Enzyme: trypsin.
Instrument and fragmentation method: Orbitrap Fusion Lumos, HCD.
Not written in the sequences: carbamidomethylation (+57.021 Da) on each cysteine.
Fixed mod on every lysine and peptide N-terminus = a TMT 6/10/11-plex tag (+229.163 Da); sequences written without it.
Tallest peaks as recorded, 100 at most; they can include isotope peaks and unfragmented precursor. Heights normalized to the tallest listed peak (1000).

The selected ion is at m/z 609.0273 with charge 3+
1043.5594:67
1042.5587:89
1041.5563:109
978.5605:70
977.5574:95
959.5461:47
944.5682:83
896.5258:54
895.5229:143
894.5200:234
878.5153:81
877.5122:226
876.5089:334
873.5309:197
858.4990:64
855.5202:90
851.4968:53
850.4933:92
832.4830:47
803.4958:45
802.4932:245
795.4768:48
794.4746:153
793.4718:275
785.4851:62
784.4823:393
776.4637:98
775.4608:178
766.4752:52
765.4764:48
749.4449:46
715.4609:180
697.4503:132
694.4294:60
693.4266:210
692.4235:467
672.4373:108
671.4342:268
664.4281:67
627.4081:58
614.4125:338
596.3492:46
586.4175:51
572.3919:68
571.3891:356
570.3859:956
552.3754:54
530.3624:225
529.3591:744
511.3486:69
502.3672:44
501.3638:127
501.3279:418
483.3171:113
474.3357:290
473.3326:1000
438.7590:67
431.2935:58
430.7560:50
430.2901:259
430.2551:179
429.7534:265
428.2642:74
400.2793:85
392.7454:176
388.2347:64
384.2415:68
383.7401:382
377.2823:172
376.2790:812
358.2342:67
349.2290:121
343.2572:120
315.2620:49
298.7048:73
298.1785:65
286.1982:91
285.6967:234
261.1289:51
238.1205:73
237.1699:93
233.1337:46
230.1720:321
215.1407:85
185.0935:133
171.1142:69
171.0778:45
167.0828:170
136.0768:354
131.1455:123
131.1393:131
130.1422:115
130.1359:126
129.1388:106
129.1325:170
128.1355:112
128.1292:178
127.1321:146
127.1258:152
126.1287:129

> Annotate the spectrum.
126.13	reporter
127.13	reporter
127.13	reporter
128.13	reporter
128.14	reporter
129.13	reporter
129.14	reporter
130.14	reporter
130.14	reporter
131.14	reporter
131.15	reporter
136.08	Imm-Y
215.14	int. IT
230.17	intact tag
233.13	int. M[Oxidation]I-CO
237.17	y2++
261.13	int. M[Oxidation]I
285.70	y3++
286.20	y3++ isotope
315.26	a1
343.26	b1
376.28	y1
377.28	y1 isotope
430.29	b2
431.29	b2 isotope
473.33	y2
474.34	y2 isotope
501.36	a3
502.37	a3 isotope
511.35	b3-H2O
529.36	b3
530.36	b3 isotope
552.38	y3-H2O
570.39	y3
571.39	y3 isotope
572.39	y3 2nd isotope
664.43	a4
671.43	y4
672.44	y4 isotope
692.42	b4
693.43	b4 isotope
694.43	b4 2nd isotope
765.48	a5
775.46	b5-H2O
776.46	b5-H2O isotope
793.47	b5
794.47	b5 isotope
795.48	b5 2nd isotope
876.51	b6-H2O
877.51	b6-H2O isotope
878.52	b6-H2O 2nd isotope
894.52	b6
895.52	b6 isotope
896.53	b6 2nd isotope
977.56	b7-CH4SO
978.56	b7-CH4SO isotope
1041.56	b7
1042.56	b7 isotope
1043.56	b7 2nd isotope

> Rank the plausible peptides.
1) LSVYTTM[Oxidation]ITPPK 0.99

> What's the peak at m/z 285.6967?
That's y3++ at m/z 285.6967, in other words the last 3 residues (PPK), charge 2+.

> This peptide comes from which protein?
Iron-sulfur cluster binding protein (Dhaf_3260, B8G1M6), residues 266 to 277.